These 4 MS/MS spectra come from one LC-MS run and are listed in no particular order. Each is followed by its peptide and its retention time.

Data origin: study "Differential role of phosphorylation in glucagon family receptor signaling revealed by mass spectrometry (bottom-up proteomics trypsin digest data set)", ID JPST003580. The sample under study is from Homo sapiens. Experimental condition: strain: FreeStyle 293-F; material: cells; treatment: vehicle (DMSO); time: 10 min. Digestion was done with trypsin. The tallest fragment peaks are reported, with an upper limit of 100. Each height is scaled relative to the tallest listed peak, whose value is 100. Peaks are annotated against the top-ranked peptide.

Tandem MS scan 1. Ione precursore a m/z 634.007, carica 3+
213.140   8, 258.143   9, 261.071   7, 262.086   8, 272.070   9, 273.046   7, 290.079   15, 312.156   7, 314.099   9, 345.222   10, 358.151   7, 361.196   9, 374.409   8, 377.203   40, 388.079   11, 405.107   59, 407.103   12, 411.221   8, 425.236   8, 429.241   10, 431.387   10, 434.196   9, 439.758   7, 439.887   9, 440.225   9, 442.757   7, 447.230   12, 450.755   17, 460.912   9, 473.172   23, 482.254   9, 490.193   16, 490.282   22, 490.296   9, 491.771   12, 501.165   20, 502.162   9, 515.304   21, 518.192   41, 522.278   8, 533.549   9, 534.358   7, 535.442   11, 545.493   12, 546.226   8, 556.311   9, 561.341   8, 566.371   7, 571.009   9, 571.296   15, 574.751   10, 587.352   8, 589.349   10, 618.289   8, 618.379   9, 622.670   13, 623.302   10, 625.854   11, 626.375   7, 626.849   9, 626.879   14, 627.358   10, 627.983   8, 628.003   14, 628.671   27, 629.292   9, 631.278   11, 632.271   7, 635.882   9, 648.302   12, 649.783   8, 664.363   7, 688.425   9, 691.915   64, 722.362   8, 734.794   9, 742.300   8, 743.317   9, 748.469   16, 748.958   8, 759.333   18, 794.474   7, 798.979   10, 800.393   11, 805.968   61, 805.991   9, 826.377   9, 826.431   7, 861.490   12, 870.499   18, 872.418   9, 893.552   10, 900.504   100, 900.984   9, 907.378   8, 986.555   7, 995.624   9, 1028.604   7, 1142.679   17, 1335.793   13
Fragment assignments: y2-H2O at 258.143 | a2 at 262.086 | b2-H2O at 272.070 | b2 at 290.079 | internal PDV at 312.156 | y3 at 377.203 | b3 at 405.107 | internal PDVV at 411.221 | y8^2 at 450.755 | a4 at 490.193 | y4 at 490.282 | b4 at 518.192 | y5 at 589.349 | y11-H2O^2 at 626.375 | parent-H2O^3 at 628.003 | b5 at 631.278 | y6 at 688.425 | y12^2 at 691.915 | b6-NH3 at 742.300 | b6 at 759.333 | y14^2 at 805.968 | y15-H2O^2 at 861.490 | y15^2 at 870.499 | b7 at 872.418 | y8 at 900.504 | y9 at 1028.604
Interpretation: C(+57.02)EDIIQLKPDVVITEK (99%)
Recorded at 49.5 min

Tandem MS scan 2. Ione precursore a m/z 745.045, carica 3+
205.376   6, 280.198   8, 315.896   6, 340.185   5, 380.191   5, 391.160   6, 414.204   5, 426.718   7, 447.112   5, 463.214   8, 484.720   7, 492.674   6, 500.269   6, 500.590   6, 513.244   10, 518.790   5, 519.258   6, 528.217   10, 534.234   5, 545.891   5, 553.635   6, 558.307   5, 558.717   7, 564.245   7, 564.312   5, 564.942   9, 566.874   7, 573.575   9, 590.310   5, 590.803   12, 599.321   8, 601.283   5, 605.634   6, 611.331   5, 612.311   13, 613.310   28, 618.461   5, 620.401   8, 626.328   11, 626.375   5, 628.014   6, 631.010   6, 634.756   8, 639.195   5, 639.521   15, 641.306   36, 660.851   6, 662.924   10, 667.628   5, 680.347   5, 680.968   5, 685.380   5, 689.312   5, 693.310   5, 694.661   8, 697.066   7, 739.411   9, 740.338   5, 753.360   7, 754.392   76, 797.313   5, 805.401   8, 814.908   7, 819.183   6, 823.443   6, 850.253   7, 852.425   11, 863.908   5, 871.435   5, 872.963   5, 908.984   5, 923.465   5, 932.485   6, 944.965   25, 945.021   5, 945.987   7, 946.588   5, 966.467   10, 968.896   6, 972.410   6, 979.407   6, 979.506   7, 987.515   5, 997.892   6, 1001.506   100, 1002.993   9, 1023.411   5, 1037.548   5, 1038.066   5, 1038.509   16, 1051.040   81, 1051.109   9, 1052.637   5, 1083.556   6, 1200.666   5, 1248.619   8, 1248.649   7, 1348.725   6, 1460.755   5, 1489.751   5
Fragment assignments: internal PEL at 340.185 | internal EHL at 380.191 | b3 at 391.160 | internal IHDF at 513.244 | b9^2 at 519.258 | b4 at 528.217 | y10-NH3^2 at 590.310 | a5 at 613.310 | b5 at 641.306 | b6 at 754.392 | b14-NH3^2 at 805.401 | b15^2 at 871.435 | b16^2 at 944.965 | b8 at 966.467 | b17^2 at 1001.506 | b18^2 at 1051.040 | b13 at 1489.751
Interpretation: NFEHLIPDAPELIHDFLVN (99%)
Recorded at 71.2 min

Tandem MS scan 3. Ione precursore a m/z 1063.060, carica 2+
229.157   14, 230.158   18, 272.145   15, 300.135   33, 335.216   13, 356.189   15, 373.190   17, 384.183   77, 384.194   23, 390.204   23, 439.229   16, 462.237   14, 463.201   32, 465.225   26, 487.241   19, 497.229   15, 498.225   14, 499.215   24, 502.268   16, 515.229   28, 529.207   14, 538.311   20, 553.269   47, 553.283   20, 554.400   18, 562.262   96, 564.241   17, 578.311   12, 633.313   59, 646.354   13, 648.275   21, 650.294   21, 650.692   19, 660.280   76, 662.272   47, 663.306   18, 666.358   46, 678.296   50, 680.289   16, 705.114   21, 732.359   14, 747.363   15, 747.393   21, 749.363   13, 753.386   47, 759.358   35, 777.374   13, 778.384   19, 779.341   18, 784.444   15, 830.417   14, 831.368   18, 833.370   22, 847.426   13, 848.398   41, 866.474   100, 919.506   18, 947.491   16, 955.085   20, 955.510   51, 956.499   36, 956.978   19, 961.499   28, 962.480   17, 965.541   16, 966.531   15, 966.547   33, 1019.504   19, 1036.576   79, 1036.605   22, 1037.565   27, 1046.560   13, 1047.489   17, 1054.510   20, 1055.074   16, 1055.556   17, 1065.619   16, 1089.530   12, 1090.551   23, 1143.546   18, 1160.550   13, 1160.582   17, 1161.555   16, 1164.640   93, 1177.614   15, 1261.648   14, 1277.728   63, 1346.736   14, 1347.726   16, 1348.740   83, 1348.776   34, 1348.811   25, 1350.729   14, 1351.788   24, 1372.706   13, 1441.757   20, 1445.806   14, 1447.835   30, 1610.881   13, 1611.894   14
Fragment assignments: y4-NH3 at 373.190 | b4 at 384.183 | y4 at 390.204 | internal PAMY at 463.201 | b5 at 515.229 | y5 at 553.269 | a6 at 650.294 | b6-H2O at 660.280 | y6 at 666.358 | b6 at 678.296 | a7 at 749.363 | y7 at 753.386 | b7-H2O at 759.358 | b7 at 777.374 | b8-NH3 at 831.368 | b8 at 848.398 | y8 at 866.474 | y18^2 at 955.510 | b9 at 961.499 | y9 at 965.541 | y10 at 1036.576 | b10 at 1089.530 | b11-NH3 at 1143.546 | b11 at 1160.582 | y11 at 1164.640 | y12 at 1277.728 | y13 at 1348.776 | b13 at 1372.706 | b14-H2O at 1441.757 | y14 at 1447.835 | y15 at 1610.881 | y15 isotope at 1611.894
Interpretation: NTPAMYVAIQAVLSLYASGR (99%)
Recorded at 75.0 min

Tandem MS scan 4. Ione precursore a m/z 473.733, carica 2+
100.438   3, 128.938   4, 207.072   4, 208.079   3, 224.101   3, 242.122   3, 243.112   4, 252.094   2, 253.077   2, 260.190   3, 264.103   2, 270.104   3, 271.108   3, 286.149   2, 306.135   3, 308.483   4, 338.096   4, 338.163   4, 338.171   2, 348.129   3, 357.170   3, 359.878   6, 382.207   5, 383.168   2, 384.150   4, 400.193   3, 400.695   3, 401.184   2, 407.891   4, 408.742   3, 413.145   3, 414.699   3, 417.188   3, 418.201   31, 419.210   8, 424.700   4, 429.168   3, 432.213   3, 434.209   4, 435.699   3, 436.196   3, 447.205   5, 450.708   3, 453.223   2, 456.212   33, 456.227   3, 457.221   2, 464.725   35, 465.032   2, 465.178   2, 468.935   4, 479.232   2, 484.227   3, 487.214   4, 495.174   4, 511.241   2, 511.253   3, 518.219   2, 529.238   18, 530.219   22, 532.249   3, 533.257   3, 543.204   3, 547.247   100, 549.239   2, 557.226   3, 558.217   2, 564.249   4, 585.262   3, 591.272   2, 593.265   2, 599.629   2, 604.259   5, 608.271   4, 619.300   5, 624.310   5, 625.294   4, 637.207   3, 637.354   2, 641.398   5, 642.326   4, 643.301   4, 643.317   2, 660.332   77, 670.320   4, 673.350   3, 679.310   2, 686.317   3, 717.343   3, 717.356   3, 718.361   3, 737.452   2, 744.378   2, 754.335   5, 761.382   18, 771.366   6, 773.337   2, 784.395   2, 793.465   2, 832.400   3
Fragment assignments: b2-NH3 at 270.104 | y2-H2O at 286.149 | b3-H2O at 382.207 | y3-H2O at 400.193 | y3-NH3 at 401.184 | y3 at 418.201 | parent-H2O^2 at 464.725 | b4-H2O at 511.253 | y4-H2O at 529.238 | y4-NH3 at 530.219 | y4 at 547.247 | b5-H2O at 625.294 | y5-H2O at 642.326 | b5 at 643.301 | y5 at 660.332 | b6-H2O at 754.335 | y6 at 761.382
Interpretation: (+57.02)-QTLENER (90%)
Recorded at 14.1 min